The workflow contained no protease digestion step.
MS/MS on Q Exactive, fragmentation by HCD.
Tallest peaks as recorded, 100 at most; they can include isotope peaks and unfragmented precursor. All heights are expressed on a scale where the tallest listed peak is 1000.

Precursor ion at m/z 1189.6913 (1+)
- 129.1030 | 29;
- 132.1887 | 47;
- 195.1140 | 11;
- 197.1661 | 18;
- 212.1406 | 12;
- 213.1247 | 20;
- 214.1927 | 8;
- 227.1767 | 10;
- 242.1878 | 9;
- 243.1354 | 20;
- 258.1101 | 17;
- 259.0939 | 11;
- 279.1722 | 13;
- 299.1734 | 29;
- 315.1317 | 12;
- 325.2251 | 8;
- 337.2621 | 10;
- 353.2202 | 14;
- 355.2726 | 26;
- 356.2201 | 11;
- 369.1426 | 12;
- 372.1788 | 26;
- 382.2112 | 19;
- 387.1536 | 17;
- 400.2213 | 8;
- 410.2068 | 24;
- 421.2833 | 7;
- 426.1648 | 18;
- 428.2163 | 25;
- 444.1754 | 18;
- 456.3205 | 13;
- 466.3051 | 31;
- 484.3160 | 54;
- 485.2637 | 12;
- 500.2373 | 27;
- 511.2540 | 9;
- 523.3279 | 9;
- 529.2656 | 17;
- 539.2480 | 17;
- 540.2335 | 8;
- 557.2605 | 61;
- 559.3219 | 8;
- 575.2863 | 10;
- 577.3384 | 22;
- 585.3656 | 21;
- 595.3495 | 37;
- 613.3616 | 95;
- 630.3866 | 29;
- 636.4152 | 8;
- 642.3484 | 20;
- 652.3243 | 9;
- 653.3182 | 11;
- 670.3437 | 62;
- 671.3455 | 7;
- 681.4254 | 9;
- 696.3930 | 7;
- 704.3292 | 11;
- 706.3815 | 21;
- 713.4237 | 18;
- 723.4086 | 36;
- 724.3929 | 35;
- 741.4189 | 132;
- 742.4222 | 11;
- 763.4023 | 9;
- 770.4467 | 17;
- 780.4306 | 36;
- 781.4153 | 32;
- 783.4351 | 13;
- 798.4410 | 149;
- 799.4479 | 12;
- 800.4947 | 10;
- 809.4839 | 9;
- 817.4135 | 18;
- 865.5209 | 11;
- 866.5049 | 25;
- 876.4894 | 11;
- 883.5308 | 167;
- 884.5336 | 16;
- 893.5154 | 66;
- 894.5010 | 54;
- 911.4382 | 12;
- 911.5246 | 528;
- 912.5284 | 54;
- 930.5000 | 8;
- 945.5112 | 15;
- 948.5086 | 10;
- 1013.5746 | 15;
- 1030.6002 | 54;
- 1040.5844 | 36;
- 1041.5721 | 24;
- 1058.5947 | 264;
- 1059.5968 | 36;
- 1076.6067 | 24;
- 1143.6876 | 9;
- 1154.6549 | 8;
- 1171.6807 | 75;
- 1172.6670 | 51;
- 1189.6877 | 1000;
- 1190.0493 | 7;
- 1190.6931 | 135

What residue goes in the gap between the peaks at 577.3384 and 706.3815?
The difference is 129.0431, which corresponds to glutamate (E), residue mass 129.0426.

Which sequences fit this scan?
  KLLEEQGIFL [0.99]

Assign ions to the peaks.
a2 (214.1927) | int(LL) (227.1767) | b2 (242.1878) | int(LE) (243.1354) | int(EQ) (258.1101) | int(EE) (259.0939) | y2 (279.1722) | int(QGI) (299.1734) | int(EQG) (315.1317) | b3 (355.2726) | int(LLE) (356.2201) | int(EEQ-H2O) (369.1426) | int(LEE) (372.1788) | int(EEQ) (387.1536) | int(EQGI) (428.2163) | int(EEQG) (444.1754) | a4 (456.3205) | b4 (484.3160) | int(LLEE) (485.2637) | int(LEEQ) (500.2373) | y5 (577.3384) | a5 (585.3656) | b5-H2O (595.3495) | b5 (613.3616) | y6 (706.3815) | a6 (713.4237) | b6-H2O (723.4086) | b6-NH3 (724.3929) | b6 (741.4189) | b6 isotope (742.4222) | a7 (770.4467) | b7-H2O (780.4306) | b7-NH3 (781.4153) | b7 (798.4410) | b7 isotope (799.4479) | y7-H2O (817.4135) | a8 (883.5308) | a8 isotope (884.5336) | b8-H2O (893.5154) | b8-NH3 (894.5010) | b8 (911.5246) | b8 isotope (912.5284) | y8-H2O (930.5000) | y8 (948.5086) | a9 (1030.6002) | b9-H2O (1040.5844) | b9-NH3 (1041.5721) | b9 (1058.5947) | b9 isotope (1059.5968) | p-H2O (1171.6807) | p-NH3 (1172.6670) | p (1189.6877) | p isotope (1190.6931)

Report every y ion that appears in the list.
y2, y5, y6 and y8.

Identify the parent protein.
E3 ubiquitin-protein ligase UBR4 (UBR4, Q5T4S7), residues 3242 to 3251.